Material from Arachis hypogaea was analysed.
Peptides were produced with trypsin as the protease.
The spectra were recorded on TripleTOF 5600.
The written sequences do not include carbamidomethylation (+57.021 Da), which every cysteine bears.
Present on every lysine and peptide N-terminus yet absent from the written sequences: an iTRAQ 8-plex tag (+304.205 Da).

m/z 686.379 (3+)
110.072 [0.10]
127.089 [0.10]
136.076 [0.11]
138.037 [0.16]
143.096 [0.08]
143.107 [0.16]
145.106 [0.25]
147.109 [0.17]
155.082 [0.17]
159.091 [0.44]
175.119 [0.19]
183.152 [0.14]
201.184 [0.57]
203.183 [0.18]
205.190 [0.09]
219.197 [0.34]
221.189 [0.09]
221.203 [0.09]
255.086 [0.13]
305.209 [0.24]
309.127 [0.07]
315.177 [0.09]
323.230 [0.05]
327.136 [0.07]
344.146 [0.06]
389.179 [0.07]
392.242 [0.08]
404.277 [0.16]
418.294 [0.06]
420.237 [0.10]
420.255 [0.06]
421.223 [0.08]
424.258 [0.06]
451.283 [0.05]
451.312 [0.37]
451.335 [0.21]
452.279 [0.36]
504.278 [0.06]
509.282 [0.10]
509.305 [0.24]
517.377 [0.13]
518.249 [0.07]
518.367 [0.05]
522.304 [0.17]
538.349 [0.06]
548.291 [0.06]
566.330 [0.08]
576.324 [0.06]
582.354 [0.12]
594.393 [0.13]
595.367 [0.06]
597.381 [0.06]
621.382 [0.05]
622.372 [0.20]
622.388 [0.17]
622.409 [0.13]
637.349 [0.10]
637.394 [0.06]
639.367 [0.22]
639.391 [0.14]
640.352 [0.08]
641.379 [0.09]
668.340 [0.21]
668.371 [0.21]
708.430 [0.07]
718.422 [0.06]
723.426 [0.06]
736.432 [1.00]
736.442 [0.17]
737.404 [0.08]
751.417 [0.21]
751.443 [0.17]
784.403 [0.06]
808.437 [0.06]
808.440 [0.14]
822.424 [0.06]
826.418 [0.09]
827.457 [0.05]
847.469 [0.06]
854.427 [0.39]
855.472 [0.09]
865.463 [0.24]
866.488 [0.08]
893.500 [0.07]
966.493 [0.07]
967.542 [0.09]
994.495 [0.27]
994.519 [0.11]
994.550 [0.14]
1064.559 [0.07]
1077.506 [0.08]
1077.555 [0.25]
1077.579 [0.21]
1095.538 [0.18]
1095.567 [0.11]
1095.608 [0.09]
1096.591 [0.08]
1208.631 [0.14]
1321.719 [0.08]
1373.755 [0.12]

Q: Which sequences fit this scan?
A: FGLEGGETLIPGMK, near certain, 99%

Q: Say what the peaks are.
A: y(4) 736.432; y(1) 451.312; b(1) 452.279; b(8)-H2O 1077.555; b(6) 865.463; whole tag 305.209; b(2) 509.305; b(4) 751.417; b(3) 622.388; b(5) 808.440; b(9) 1208.631; y(3) 639.391; a(3) 594.393; y(2) 582.354; b(8) 1095.567; b(7) 994.519; b(10) 1321.719; a(4) 723.426; b(6)-H2O 847.469; y(4)-H2O 718.422